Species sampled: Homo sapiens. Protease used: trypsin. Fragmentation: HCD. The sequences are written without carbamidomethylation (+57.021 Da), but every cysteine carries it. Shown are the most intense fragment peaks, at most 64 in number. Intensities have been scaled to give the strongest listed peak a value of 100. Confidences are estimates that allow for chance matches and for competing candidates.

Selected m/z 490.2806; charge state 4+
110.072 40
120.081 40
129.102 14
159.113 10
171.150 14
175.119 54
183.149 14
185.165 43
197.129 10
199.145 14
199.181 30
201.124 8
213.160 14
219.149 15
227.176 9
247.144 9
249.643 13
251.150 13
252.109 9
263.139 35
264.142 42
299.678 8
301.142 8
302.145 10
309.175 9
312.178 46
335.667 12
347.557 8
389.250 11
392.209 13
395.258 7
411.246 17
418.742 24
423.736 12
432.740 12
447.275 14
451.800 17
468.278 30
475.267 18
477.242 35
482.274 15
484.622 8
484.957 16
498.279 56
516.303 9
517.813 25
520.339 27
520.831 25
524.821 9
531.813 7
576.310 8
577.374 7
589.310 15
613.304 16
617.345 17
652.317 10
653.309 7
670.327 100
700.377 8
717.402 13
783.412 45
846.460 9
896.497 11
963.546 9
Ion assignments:
- 175.119: y1 +R
- 312.178: y2 +H
- 411.246: y3 +V
- 498.279: y4 +S
- 249.643: y4++
- 613.304: y5 +D
- 670.327: y6 +G
- 335.667: y6++
- 783.412: y7 +L
- 392.209: y7++
- 896.497: y8 +I
- 475.267: b4
- 589.310: b5 +N
- 717.402: b6 +K
- 432.740: b7++ +F
- 963.546: b8 +V
- 482.274: b8++
- 531.813: b9++ +V
- 652.317: y6-H2O
- 700.377: b6-NH3
- 846.460: b7-H2O
- 423.736: b7-H2O++
- 197.129: a2
- 447.275: a4
- 171.150: internal VV-CO
- 185.165: internal VI-CO
- 199.145: internal VV
- 199.181: internal LL-CO
- 213.160: internal VI
- 219.149: internal FV-CO
- 227.176: internal LL
- 247.144: internal FV
- 251.150: internal LH
- 252.109: internal HN
- 110.072: immonium H
- 120.081: immonium F
Possible identities:
1) [Gln->pyro-Glu]-QLLHNKFVVILGDSVHR, probability 99%
Chemical formula: C90H144N26O23 | Calculated mass: 1957.0898 Da | Backbone bonds with an ion: 13 of 16 | Protein match: PC-esterase domain-containing protein 1B (PCED1B, Q96HM7) | Measured neutral mass: 1957.093 Da